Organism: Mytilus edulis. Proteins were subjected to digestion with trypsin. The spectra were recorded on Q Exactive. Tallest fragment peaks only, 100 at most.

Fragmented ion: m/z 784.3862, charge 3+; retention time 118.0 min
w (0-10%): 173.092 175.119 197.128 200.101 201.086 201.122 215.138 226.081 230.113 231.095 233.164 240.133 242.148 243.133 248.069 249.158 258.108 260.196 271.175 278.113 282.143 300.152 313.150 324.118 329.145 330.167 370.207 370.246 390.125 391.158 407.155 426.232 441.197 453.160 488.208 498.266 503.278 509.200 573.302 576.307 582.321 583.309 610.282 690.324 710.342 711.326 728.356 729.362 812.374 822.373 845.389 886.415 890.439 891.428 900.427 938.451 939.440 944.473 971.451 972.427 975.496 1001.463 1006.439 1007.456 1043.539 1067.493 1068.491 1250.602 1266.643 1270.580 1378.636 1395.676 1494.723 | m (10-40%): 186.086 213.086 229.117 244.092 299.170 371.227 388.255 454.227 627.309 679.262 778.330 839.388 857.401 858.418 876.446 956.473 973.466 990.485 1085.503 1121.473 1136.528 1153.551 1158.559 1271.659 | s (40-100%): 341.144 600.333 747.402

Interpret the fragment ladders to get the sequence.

Precursor m/z 784.3862 at 3+ works out to 2350.137 Da neutral mass.

y ladder (C-terminus first), start = water + proton (19.018):
y2 260.196: +241.178 = a mass that would fit K + L/I
y3 388.255: +128.059 = Q
y4 503.278: +115.023 = D
y5 600.333: +97.055 = P
y6 747.402: +147.069 = F
y7 876.446: +129.044 = E
y8 990.485: +114.039 = N
y9 1153.551: +163.066 = Y
y10 1266.643: +113.092 = L/I
y11 1395.676: +129.033 = E
Going from the last y ion to the whole peptide (MH+): 955.47 = a gap that this step does not resolve

The b ladder begins at 1.007 (a proton) and is read from the N-terminus:
b2 186.086: +185.079 = a mass that would fit A + N, or G + Q
b3 299.170: +113.084 = L/I
b4 370.207: +71.037 = A
b5 498.266: +128.059 = Q
b6 627.309: +129.043 = E
b7 728.356: +101.047 = T
b8 857.401: +129.045 = E
b9 956.473: +99.072 = V
b10 1085.503: +129.030 = E

Result: [185.079 Da]LAQETEVELYNEFPDQ[241.178 Da], incomplete where a mass is shown. Mass does not tell L from I, so L stands for either.

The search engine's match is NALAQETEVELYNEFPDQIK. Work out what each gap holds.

185.079 Da is NA, whose residues add up to 185.080.
241.178 Da is IK, whose residues add up to 241.179.
The peptide's calculated mass is 2350.133 Da.

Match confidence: near certain, 99%
Peak labels: 186.086: b(2) | 200.101: int. AQ | 201.122: int. EV-CO | 213.086: int. PD | 215.138: int. EL-CO | 226.081: int. NE-H2O | 229.117: int. EV | 230.113: int. QE-CO | 231.095: int. ET | 242.148: int. QI | 243.133: int. EL | 244.092: int. NE | 258.108: int. QE | 260.196: y(2) | 271.175: a(3) | 278.113: int. YN | 282.143: b(3)-NH3 | 299.170: b(3) | 329.145: int. AQE | 330.167: int. TEV | 341.144: int. PDQ | 370.207: b(4) | 370.246: y(3)-H2O | 371.227: y(3)-NH3 | 388.255: y(3) | 391.158: int. NEF | 407.155: int. YNE | 454.227: int. PDQI | 498.266: b(5) | 503.278: y(4) | 582.321: y(5)-H2O | 583.309: y(5)-NH3 | 600.333: y(5) | 610.282: b(6)-NH3 | 627.309: b(6) | 710.342: b(7)-H2O | 711.326: b(7)-NH3 | 728.356: b(7) | 747.402: y(6) | 839.388: b(8)-H2O | 857.401: b(8) | 876.446: y(7) | 938.451: b(9)-H2O | 939.440: b(9)-NH3 | 956.473: b(9) | 973.466: y(8)-NH3 | 990.485: y(8) | 1067.493: b(10)-H2O | 1068.491: b(10)-NH3 | 1085.503: b(10) | 1136.528: y(9)-NH3 | 1153.551: y(9) | 1266.643: y(10) | 1378.636: y(11)-NH3 | 1395.676: y(11)